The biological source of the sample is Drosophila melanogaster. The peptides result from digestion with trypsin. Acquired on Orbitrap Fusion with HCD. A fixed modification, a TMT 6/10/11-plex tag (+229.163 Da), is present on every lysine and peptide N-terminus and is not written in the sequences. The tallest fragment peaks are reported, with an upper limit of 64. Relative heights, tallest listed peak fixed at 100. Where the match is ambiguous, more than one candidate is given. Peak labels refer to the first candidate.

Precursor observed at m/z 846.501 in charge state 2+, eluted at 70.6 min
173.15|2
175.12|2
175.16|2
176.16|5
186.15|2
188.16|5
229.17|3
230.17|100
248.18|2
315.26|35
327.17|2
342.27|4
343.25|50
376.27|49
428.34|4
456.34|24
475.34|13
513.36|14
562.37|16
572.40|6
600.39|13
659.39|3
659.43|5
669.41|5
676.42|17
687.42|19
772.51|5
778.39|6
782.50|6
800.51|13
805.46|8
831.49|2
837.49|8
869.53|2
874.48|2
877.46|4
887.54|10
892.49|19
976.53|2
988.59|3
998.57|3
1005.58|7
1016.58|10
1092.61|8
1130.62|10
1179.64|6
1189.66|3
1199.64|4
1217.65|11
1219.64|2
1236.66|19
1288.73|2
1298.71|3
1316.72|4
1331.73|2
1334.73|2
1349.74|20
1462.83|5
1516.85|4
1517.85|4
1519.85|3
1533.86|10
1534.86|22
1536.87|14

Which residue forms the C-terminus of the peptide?
K = lysine.

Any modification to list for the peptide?
Negative.

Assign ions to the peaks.
376.27 y1 +K
475.34 y2 +V
562.37 y3 +S
676.42 y4 +N
805.46 y5 +E
892.49 y6 +S
1005.58 y7 +L
1092.61 y8 +S
1179.64 y9 +S
1236.66 y10 +G
1349.74 y11 +L
343.25 b1 +I
456.34 b2 +L
513.36 b3 +G
600.39 b4 +S
687.42 b5 +S
800.51 b6 +L
887.54 b7 +S
1016.58 b8 +E
1130.62 b9 +N
1217.65 b10 +S
1316.72 b11 +V
659.39 y4-NH3
874.48 y6-H2O
1219.64 y10-NH3
1331.73 y11-H2O
669.41 b5-H2O
782.50 b6-H2O
869.53 b7-H2O
998.57 b8-H2O
1199.64 b10-H2O
1298.71 b11-H2O
315.26 a1
428.34 a2
572.40 a4
659.43 a5
772.51 a6
988.59 a8
1189.66 a10
1288.73 a11
837.49 precursor-H2O 2+
230.17 tag ion

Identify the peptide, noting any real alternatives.
ILGSSLSENSVK - 99%

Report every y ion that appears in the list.
y1, y2, y3, y4, y5, y6, y7, y8, y9, y10 and y11.

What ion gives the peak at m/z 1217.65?
The ion at m/z 1217.65 is b10, corresponding to the first 10 residues (ILGSSLSENS), charge 1+.

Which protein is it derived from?
Protein spartin (spartin, Q9VN45), residues 461 to 472.

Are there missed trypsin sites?
It has none.